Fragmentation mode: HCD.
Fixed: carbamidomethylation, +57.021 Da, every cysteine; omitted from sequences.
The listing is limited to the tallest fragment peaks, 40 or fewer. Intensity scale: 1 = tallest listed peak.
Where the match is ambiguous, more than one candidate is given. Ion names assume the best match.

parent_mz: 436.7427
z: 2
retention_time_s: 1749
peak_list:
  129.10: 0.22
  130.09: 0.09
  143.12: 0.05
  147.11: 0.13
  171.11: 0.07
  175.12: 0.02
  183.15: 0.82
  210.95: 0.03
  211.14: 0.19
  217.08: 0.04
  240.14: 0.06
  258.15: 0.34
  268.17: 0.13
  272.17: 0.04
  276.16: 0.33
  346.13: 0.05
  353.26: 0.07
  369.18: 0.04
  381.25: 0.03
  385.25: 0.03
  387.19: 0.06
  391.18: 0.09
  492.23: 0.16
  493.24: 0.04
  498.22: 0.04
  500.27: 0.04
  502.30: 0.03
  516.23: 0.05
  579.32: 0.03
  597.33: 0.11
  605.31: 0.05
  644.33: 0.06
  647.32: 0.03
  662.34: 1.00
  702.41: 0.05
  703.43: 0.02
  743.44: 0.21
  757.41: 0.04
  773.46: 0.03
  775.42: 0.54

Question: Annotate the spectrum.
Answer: y1 +K at 147.11, y2 +E at 276.16, y3 +D at 391.18, y4 +T at 492.23, y5 +L at 605.31, y6 +G at 662.34, y7 +L at 775.42, b2 +PL at 211.14, b3 +G at 268.17, b4 +L at 381.25, b6 +TD at 597.33, y1-H2O at 129.10, y1-NH3 at 130.09, y2-H2O at 258.15, y6-H2O at 644.33, y7-H2O at 757.41, b6-H2O at 579.32, a2 at 183.15, a4 at 353.26, internal-LG-CO at 143.12, internal-LG at 171.11, internal-TD at 217.08, internal-TDE at 346.13, internal-GLTD at 387.19

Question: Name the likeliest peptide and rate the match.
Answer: PLGLTDEK
Chance of being right: 0.99

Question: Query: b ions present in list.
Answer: b2, b3, b4 and b6.